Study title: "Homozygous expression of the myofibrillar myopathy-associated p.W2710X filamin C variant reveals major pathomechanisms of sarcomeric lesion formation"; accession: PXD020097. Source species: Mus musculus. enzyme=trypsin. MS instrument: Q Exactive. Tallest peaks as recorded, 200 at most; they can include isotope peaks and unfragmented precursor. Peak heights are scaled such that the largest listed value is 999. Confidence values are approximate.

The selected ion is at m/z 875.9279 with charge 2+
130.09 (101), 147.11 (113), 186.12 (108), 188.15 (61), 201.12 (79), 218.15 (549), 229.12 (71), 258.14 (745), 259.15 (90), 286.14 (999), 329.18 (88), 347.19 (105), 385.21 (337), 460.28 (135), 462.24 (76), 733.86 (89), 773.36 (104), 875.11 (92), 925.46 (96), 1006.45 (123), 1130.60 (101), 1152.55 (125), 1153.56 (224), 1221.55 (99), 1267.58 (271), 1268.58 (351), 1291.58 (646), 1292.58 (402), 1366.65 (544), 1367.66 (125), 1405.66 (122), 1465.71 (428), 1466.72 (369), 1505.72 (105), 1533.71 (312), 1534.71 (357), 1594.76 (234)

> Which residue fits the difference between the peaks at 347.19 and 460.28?
A difference of 113.09 is observed; it matches leucine or isoleucine (L/I), residue mass 113.08.

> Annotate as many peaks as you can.
- y1, 147.11
- y2, 218.15
- y3, 347.19
- y4, 460.28
- y9, 1152.55
- y10, 1267.58
- y11, 1366.65
- y12, 1465.71
- y13, 1594.76
- b2, 286.14
- b3, 385.21
- b10, 1291.58
- b12, 1533.71
- y1-NH3, 130.09
- y2-NH3, 201.12
- y3-H2O, 329.18
- a2, 258.14
- a12, 1505.72
- internal-EV, 229.12
- a2 13C, 259.15
- y10 13C, 1268.58
- b10 13C, 1292.58
- y11 13C, 1367.66
- y12 13C, 1466.72
- b12 13C, 1534.71

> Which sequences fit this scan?
(+57.02)-VEVVDEERYDIEAK
Match confidence: fairly confident
Other candidates: none found

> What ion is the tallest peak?
The peak at m/z 286.14 comes from b2, that is, the first 2 residues (VE), charge 1+.

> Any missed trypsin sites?
The count is 1, after R8.